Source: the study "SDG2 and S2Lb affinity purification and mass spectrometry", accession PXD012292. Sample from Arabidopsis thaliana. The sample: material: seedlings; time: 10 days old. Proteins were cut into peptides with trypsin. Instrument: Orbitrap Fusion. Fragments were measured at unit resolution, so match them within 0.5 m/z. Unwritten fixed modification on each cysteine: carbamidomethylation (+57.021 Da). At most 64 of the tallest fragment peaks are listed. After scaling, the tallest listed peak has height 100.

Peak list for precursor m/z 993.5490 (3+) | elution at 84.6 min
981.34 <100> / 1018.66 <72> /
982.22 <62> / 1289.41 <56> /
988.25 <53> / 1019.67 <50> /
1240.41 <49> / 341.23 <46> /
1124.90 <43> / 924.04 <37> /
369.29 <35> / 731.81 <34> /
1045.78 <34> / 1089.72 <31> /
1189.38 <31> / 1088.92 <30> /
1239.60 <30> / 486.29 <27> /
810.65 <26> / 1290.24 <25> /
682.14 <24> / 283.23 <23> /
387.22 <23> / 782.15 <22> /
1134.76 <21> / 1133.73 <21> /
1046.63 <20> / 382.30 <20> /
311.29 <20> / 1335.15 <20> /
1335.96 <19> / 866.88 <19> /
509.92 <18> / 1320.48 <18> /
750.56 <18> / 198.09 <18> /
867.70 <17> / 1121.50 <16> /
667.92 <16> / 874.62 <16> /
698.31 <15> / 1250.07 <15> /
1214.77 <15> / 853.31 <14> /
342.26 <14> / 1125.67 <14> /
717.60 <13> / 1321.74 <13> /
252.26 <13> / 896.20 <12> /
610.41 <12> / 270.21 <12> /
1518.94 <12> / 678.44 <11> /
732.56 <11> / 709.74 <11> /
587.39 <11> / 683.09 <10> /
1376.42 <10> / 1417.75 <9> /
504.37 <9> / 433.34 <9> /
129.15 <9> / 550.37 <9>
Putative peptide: [Delta:H(2)C(2)]-NGIAVEKPIYNHVTGLLDPPELIQPPK
Reliability: 0.75
Also possible: none in contention
Observed mass: 2977.625 Da
Ion assignments: 129.15 is y_1-H2O, 198.09 is b_2, 283.23 is a_3, 311.29 is b_3, 341.23 is y_3, 382.30 is b_4, 509.92 is y_9++, 610.41 is b_6, 678.44 is y_6-NH3, 682.14 is b_12++, 731.81 is b_13++, 750.56 is y_14-H2O++, 782.15 is b_14++, 810.65 is b_15++, 866.88 is b_16++ or y_23+++, 981.34 is b_18++, 1018.66 is y_9, 1019.67 is y_9 isotope, 1121.50 is y_20++, 1133.73 is y_10 or b_21-H2O++, 1250.07 is y_22++, 1335.15 is y_24++